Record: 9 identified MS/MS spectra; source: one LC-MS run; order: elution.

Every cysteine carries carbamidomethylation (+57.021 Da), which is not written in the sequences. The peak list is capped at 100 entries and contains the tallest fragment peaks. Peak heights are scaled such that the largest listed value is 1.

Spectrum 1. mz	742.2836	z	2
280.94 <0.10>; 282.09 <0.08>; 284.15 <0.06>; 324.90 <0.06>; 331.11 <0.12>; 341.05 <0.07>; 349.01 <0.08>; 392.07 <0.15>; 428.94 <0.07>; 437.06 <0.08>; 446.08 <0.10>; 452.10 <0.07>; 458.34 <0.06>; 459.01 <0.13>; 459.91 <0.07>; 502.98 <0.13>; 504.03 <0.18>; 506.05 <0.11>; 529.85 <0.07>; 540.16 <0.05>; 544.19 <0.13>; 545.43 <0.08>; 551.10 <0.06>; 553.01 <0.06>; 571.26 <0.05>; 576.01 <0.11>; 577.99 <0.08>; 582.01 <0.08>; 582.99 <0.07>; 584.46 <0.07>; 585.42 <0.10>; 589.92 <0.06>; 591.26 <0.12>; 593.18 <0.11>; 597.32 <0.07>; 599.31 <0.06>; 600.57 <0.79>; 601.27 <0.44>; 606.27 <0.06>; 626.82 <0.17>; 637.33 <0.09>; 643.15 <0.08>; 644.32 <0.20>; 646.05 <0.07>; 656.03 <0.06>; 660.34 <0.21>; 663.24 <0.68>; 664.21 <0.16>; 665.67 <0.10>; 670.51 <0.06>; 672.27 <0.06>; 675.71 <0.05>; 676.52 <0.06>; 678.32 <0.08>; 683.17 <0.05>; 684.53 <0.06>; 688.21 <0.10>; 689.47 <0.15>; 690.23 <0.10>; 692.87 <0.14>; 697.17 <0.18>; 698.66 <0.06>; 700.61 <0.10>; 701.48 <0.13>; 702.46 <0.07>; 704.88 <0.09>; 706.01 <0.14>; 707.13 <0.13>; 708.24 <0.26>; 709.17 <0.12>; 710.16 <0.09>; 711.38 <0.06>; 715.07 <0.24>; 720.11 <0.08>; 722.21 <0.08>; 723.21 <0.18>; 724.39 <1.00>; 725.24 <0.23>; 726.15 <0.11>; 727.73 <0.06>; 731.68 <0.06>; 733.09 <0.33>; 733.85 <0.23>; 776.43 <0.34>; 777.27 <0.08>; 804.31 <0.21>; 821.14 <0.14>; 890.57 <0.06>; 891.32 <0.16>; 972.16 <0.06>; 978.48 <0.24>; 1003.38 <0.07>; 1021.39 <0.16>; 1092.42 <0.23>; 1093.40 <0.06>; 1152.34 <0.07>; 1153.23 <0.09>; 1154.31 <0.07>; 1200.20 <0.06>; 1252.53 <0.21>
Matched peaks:
331.11  y3
606.27  y5
663.24  y6
776.43  y7
891.32  y8
978.48  y9
1092.42  y10
1252.53  y11
626.82  y11 2+
392.07  b3
506.05  b4
593.18  b5
708.24  b6
1153.23  b10
804.31  b7-NH3
1021.39  b9-NH3
446.08  y4 or y8 2+
733.09  parent-H2O 2+
664.21  y6 13C
709.17  b6 13C
777.27  y7 13C
1093.40  y10 13C
1154.31  b10 13C
Leading candidate: CACNSDIGCDPSK
Match probability: 99%
Precursor mass error: -0.7 ppm

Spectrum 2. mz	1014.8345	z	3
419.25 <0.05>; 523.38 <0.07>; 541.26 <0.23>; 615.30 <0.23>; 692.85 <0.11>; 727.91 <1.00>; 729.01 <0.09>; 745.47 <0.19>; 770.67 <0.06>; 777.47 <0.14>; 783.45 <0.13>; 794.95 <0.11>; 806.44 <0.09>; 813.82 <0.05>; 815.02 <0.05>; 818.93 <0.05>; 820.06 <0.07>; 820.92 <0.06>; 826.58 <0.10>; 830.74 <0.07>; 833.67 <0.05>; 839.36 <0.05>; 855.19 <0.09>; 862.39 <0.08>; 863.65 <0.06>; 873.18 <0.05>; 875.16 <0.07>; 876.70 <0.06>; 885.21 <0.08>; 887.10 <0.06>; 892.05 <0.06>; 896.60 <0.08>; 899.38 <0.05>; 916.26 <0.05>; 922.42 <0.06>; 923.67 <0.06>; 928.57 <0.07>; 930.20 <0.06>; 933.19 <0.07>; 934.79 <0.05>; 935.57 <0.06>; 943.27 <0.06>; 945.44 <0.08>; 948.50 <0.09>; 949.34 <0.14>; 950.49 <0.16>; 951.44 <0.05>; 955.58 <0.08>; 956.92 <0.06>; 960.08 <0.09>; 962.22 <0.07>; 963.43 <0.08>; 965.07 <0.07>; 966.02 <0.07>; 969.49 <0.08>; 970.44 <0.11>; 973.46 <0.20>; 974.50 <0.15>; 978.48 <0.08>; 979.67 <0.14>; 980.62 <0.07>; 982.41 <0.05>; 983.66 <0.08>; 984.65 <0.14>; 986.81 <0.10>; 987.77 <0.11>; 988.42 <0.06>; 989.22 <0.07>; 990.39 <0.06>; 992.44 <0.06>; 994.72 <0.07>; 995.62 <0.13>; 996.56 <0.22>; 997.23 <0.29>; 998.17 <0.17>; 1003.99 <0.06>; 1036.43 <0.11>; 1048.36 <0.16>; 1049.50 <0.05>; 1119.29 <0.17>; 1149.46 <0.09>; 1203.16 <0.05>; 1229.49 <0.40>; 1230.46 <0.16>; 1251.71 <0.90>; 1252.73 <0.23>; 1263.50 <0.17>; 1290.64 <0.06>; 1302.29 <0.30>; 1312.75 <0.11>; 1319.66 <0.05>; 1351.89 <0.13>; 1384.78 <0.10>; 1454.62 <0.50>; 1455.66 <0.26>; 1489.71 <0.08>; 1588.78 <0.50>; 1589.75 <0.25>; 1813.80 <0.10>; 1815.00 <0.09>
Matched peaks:
419.25  y3
1229.49  y10
615.30  y10 2+
1454.62  y12
727.91  y12 2+
777.47  y13 2+
934.79  y16 2+
1119.29  y20 2+
1203.16  y22 2+
1251.71  y23 2+
1302.29  y24 2+
1351.89  y25 2+
541.26  b6
806.44  b9
1489.71  b16
1588.78  b17
794.95  b17 2+
1813.80  b19
1149.46  b23 2+
1263.50  b25 2+
1312.75  b26 2+
745.47  b16 2+ or y6
1230.46  y10 13C
1455.66  y12 13C
1589.75  b17 13C
Leading candidate: AVAVVTPPAPAAEGEEVPQPEEEQVVDER
Match probability: 90%
Precursor mass error: -0.4 ppm

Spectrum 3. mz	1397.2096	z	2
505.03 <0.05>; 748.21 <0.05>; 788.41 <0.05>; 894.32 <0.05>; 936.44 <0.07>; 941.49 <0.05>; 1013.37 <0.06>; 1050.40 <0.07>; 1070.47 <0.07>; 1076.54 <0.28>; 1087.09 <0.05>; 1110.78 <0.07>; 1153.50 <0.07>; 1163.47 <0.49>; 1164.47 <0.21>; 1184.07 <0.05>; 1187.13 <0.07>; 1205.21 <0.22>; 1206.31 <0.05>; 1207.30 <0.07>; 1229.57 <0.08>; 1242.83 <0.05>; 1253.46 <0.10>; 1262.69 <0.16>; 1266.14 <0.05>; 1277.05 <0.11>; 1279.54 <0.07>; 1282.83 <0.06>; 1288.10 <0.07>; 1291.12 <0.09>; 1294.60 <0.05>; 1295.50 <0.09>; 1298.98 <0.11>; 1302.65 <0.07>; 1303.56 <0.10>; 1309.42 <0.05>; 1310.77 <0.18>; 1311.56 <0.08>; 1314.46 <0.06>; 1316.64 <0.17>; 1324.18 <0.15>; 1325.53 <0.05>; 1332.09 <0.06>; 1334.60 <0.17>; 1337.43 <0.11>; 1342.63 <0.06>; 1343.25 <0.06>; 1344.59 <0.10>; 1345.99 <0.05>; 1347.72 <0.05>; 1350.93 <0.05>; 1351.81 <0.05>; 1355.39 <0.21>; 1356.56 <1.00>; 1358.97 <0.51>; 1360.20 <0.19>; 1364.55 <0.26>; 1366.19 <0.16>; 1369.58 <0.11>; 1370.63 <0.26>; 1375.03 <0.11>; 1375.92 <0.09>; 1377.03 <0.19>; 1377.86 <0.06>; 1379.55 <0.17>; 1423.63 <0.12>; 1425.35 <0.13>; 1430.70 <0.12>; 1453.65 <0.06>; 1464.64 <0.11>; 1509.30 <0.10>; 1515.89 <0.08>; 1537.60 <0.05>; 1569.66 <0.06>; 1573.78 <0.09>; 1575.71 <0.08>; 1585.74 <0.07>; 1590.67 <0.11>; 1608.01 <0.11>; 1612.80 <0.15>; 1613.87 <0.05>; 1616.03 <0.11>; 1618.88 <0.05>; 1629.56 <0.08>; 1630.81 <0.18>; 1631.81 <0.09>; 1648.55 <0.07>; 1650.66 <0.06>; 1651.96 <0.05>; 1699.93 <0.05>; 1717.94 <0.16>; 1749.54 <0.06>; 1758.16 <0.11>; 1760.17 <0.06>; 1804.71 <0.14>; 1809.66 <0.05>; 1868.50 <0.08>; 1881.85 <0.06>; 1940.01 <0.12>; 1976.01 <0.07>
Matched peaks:
1076.54  y9
1163.47  y10
1310.77  y11
1423.63  y12
1881.85  y17
1205.21  y22 2+
1370.63  b14
1630.81  b16
1717.94  b17
894.32  b9-H2O
1612.80  b16-H2O
1699.93  b17-H2O
1229.57  a13
1342.63  a14
1164.47  y10 13C
1631.81  b16 13C
Leading candidate: LSALPVDSEGSSNLLFSPEYIDVNVK
Match probability: 90%
Precursor mass error: -2.6 ppm

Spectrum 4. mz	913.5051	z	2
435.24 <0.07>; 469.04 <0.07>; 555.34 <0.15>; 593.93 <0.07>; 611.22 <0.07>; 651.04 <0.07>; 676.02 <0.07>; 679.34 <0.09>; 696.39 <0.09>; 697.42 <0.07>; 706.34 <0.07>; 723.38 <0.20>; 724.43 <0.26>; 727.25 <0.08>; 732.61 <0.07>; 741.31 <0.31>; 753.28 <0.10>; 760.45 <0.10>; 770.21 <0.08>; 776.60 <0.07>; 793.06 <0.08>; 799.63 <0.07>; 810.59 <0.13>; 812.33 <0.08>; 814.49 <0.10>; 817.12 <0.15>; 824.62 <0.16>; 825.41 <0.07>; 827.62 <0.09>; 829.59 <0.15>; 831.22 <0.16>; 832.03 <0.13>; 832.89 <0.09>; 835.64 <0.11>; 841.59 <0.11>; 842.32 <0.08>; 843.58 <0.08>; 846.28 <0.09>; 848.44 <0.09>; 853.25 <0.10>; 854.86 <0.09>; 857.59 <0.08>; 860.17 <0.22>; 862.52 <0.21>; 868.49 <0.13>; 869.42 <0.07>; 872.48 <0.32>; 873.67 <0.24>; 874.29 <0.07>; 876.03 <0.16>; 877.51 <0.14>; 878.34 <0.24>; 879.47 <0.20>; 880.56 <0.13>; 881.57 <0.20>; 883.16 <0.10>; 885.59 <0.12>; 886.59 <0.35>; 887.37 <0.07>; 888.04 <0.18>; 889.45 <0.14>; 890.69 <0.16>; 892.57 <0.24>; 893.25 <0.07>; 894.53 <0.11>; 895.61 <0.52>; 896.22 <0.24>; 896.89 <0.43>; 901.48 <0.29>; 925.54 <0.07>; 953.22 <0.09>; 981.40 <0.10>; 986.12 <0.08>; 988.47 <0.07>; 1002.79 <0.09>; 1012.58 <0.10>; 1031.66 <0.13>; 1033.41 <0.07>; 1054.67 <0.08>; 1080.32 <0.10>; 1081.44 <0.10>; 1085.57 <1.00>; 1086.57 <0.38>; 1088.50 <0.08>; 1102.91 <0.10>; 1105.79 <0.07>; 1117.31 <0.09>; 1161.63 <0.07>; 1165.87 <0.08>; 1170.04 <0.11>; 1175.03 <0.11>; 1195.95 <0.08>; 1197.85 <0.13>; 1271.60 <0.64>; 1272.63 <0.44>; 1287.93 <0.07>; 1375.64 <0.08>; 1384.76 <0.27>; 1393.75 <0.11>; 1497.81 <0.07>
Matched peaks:
760.45  y6
889.45  y7
988.47  y8
1085.57  y9
1271.60  y10
1384.76  y11
1497.81  y12
555.34  b5
741.31  b6
723.38  b6-H2O
724.43  b6-NH3
1086.57  y9 13C
1272.63  y10 13C
Leading candidate: TNLLLWPVEEIETLR
Match probability: 99%
Precursor mass error: -1.6 ppm

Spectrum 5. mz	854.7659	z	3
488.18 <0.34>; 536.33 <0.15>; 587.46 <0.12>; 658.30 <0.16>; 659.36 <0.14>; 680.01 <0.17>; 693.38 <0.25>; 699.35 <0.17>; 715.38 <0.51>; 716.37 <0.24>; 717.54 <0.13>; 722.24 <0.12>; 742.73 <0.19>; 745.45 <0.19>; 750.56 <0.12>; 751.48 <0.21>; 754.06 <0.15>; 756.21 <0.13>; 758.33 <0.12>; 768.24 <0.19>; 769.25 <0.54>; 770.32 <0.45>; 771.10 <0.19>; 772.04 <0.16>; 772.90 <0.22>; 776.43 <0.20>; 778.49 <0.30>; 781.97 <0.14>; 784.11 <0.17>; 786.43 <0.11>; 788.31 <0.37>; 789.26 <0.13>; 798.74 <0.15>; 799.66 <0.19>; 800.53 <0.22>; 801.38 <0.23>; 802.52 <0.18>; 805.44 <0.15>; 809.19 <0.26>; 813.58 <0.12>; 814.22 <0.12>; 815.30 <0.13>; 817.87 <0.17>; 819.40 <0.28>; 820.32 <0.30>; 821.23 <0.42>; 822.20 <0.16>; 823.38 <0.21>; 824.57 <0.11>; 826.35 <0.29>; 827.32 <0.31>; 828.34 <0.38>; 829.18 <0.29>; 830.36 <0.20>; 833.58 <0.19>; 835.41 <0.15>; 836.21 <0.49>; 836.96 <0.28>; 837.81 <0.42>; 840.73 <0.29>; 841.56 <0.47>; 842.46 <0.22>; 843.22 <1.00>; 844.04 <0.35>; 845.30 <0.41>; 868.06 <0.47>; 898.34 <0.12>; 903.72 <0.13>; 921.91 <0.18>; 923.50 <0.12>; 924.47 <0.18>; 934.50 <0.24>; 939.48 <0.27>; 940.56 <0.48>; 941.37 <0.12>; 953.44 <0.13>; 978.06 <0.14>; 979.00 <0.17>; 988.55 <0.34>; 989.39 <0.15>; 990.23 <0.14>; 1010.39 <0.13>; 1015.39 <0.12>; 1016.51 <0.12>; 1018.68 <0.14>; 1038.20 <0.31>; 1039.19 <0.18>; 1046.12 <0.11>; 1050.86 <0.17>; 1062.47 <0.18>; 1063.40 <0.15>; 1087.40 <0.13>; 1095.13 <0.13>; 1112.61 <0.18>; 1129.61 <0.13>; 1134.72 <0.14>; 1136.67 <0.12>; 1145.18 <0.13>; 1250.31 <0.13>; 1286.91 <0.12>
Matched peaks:
488.18  y4
587.46  y5
658.30  y6
715.38  y7
828.34  y8
800.53  y15 2+
836.21  y16 2+
979.00  y20 2+
835.41  b8
1062.47  b11
868.06  b17 2+
924.47  b18 2+
988.55  b20 2+
1038.20  b21 2+
1145.18  b23 2+
716.37  y7 13C
1063.40  b11 13C
Leading candidate: ITDEFTGAGAVGEVCQVIGAVVDVR
Match probability: 90%
Precursor mass error: -1.4 ppm

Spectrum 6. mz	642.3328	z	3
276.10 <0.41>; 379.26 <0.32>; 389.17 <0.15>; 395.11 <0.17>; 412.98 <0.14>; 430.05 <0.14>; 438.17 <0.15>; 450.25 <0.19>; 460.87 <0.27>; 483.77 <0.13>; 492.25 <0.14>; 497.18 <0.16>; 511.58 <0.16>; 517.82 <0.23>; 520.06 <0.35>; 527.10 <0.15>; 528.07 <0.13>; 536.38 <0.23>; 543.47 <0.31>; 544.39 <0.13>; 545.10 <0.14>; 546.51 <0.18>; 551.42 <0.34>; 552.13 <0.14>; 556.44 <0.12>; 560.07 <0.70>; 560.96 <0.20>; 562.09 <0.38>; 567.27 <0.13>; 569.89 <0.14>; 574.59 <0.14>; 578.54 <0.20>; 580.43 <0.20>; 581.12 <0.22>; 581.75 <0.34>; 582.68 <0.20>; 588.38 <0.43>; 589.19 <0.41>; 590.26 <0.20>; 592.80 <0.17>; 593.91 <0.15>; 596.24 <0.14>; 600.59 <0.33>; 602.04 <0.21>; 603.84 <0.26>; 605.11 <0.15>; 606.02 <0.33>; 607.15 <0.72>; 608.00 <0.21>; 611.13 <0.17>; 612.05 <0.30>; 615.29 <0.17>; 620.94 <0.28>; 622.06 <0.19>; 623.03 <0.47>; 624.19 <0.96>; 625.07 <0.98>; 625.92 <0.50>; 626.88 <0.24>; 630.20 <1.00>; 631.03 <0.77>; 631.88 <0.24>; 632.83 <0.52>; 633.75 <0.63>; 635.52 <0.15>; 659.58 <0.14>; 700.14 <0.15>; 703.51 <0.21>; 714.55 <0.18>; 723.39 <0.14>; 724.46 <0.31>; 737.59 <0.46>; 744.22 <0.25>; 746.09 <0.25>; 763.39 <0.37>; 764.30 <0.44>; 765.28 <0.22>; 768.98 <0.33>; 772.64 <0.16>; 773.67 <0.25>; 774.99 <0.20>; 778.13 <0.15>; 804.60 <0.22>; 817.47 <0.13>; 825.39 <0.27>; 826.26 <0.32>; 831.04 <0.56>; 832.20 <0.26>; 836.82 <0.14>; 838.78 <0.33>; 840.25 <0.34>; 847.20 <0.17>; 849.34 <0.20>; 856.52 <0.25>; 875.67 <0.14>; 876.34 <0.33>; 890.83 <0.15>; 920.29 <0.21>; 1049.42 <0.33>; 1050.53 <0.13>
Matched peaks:
276.10  y2
389.17  y3
520.06  y4
763.39  y6
876.34  y7
804.60  y14 2+
840.25  y15 2+
849.34  b8
460.87  b9 2+
1049.42  b10
581.75  b11 2+
703.51  b13 2+
768.98  b14 2+
825.39  b15 2+
1050.53  b10 13C
Leading candidate: FVADGVFLAELNEMLTR
Match probability: 99%
Precursor mass error: +0.1 ppm

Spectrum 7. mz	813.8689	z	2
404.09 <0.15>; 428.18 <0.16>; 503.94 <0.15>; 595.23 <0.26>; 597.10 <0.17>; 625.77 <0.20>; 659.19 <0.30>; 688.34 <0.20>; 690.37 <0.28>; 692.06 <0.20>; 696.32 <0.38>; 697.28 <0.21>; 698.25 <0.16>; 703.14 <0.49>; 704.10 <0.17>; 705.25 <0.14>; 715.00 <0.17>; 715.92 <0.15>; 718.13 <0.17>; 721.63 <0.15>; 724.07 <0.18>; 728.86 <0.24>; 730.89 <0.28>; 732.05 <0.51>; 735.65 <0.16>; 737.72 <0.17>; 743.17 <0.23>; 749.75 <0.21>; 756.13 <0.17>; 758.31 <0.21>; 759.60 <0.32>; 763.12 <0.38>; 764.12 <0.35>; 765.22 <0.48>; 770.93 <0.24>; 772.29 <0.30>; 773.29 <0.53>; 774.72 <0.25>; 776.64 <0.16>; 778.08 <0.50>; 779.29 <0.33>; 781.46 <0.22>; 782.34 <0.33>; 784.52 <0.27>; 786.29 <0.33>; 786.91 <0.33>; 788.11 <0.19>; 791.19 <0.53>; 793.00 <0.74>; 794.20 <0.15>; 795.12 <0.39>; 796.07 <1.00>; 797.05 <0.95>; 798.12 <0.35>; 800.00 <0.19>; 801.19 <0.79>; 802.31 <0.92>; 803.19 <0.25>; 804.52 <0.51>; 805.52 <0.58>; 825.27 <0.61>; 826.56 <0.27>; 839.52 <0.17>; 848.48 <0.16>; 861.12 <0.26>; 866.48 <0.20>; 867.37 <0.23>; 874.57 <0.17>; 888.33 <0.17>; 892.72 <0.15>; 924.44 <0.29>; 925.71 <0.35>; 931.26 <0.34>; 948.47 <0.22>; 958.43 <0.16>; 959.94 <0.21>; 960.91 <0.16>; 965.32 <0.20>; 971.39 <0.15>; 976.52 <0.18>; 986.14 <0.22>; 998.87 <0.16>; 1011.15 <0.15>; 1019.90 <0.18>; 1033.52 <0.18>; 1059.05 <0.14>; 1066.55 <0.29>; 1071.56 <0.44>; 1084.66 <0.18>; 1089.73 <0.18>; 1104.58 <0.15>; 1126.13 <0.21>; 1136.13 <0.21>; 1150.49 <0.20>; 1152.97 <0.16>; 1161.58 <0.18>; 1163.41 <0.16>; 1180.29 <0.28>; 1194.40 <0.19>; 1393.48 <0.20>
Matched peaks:
595.23  y5
696.32  y6
825.27  y7
924.44  y8
1071.56  y9
758.31  y12 2+
703.14  b5
802.31  b6
931.26  b7
1393.48  b11
804.52  parent-H2O 2+
697.28  y6 13C
704.10  b5 13C
803.19  b6 13C
Leading candidate: (pyro)-QWEEFVETFDVSK
Match probability: 99%
Precursor mass error: -1.0 ppm

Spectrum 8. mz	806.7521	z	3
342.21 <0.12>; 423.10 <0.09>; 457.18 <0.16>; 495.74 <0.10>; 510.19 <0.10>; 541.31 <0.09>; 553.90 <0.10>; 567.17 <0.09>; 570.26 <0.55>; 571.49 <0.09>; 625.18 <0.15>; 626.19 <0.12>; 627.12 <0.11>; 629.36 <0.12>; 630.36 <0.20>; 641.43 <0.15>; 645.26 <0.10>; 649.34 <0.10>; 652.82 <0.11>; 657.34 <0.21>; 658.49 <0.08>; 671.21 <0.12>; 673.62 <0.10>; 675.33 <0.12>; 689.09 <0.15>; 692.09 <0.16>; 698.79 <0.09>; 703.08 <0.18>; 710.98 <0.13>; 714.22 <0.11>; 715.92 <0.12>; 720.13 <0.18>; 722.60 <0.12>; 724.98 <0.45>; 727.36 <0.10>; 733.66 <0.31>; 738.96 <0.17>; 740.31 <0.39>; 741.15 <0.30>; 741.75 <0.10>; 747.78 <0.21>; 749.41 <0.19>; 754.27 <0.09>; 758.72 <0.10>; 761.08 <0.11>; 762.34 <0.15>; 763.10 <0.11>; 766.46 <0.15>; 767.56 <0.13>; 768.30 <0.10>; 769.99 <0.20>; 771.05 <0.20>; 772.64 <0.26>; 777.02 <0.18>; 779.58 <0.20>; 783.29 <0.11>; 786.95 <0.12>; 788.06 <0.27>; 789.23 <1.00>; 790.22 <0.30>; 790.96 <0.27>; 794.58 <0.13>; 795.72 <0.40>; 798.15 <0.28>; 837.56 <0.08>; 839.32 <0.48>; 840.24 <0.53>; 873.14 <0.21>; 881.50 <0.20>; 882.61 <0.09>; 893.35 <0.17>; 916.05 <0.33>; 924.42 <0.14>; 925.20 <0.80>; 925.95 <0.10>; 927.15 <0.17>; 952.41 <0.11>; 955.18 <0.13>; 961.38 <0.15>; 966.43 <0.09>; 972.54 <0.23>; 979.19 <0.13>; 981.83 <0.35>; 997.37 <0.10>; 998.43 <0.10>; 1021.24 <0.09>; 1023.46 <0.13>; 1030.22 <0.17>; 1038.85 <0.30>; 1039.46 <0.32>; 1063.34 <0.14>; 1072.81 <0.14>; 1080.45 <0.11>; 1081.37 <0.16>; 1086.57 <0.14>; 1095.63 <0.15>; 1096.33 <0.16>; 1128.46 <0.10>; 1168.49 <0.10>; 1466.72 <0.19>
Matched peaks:
423.10  y3
510.19  y4
625.18  y5
740.31  y6
839.32  y7
952.41  y8
1023.46  y9
1080.45  y10
783.29  y15 2+
881.50  y17 2+
925.20  y18 2+
981.83  y19 2+
1039.46  y20 2+
1095.63  y21 2+
342.21  b3
457.18  b4
570.26  b5
657.34  b6
754.27  b7
966.43  b9
1466.72  b15
733.66  b15 2+
840.24  b17 2+
955.18  b19 2+
916.05  y18-H2O 2+
724.98  b15-H2O 2+
658.49  b6 13C
Leading candidate: DLLDISPVLTEAAGAIVDDSFTR
Match probability: 99%
Precursor mass error: +0.8 ppm

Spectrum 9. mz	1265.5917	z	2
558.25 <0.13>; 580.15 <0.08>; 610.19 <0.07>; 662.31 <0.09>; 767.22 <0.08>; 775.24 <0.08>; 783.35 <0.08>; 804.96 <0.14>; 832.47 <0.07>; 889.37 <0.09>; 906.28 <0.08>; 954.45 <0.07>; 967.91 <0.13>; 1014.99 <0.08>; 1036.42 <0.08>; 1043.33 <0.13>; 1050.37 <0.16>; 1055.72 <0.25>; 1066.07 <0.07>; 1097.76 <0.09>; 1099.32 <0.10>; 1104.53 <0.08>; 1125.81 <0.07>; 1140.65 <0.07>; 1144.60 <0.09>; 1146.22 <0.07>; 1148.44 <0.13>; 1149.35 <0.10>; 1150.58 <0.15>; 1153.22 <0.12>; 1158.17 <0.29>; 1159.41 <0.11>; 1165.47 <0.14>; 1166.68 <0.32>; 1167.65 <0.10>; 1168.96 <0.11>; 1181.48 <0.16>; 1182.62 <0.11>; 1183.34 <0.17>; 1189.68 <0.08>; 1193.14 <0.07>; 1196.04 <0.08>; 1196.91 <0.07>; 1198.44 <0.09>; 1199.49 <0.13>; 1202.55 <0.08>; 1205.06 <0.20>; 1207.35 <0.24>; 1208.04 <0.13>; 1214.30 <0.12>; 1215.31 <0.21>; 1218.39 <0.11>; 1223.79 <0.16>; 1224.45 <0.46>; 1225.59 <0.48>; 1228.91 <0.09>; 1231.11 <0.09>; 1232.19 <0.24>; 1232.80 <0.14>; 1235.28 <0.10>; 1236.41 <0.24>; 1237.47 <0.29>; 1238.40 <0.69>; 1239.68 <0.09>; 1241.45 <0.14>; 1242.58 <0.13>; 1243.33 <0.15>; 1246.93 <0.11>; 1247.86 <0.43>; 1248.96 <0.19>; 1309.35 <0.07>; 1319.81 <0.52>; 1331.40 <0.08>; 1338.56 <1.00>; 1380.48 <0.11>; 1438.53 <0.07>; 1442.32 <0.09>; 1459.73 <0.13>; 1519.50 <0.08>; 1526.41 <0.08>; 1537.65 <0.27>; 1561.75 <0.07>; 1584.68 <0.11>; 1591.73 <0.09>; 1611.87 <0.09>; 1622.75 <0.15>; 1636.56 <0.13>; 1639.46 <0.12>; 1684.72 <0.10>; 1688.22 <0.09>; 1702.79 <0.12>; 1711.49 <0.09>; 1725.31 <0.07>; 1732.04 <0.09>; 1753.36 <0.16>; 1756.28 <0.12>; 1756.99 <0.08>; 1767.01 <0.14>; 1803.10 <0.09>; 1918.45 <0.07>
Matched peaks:
662.31  y6
1236.41  y11
1537.65  y14
1684.72  y15
1165.47  y22 2+
1181.48  b12
1182.62  b12 13C
Leading candidate: AEDGTTAEAFSTLFQSVLSQFGHS
Match probability: 90%
Precursor mass error: +1.1 ppm

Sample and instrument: Only two runs are present: one labelled as a control and one labelled 'PDSSalt', probably a salt treatment or a different sample type. The digestion used trypsin. The method of fragmentation was CID. Fragments were measured at unit resolution, so match them within 0.5 m/z.